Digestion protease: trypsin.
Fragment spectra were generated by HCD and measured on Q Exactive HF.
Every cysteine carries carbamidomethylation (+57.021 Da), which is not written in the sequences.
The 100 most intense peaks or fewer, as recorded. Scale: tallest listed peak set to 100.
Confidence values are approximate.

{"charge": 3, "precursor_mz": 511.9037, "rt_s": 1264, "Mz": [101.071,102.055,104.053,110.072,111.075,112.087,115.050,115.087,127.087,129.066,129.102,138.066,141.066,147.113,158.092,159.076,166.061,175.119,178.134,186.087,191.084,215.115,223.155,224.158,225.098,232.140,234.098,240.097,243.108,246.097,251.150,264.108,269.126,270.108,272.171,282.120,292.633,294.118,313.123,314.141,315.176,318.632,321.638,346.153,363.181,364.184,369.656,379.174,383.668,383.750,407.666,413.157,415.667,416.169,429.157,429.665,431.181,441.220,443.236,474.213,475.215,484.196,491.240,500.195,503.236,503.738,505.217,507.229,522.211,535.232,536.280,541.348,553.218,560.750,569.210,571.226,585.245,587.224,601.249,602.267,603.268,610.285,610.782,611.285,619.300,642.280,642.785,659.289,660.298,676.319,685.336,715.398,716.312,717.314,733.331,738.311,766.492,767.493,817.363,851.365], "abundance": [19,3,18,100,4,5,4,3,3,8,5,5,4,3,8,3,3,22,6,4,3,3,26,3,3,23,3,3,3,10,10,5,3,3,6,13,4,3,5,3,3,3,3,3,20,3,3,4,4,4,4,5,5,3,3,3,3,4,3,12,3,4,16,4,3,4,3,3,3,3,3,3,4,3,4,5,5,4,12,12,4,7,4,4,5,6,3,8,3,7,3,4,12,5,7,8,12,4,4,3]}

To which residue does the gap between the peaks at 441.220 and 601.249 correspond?
The distance between the peaks is 160.029, which fits the residue mass of cysteine (C) with carbamidomethylation, 160.031.

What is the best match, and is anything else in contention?
HIVDAM[Oxidation]LHCHER 98%

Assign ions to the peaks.
102.055 immonium E, 104.053 immonium M, 110.072 immonium H, 111.075 immonium H isotope, 112.087 immonium R-NH3, 158.092 y1-NH3, 175.119 y1, 223.155 a2, 224.158 a2 isotope, 251.150 b2, 369.656 y5++, 441.220 y3, 503.236 y8-CH4SO++, 535.232 y8++, 536.280 b5, 601.249 y4, 610.285 y10-CH4SO++, 610.782 y10-CH4SO++ isotope, 611.285 y10-CH4SO++ 2nd isotope, 642.280 y10++, 642.785 y10++ isotope, 738.311 y5

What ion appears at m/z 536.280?
m/z 536.280 is assigned as b5, that is, the first 5 residues (HIVDA), charge 1+.

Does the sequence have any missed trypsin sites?
No missed cleavages.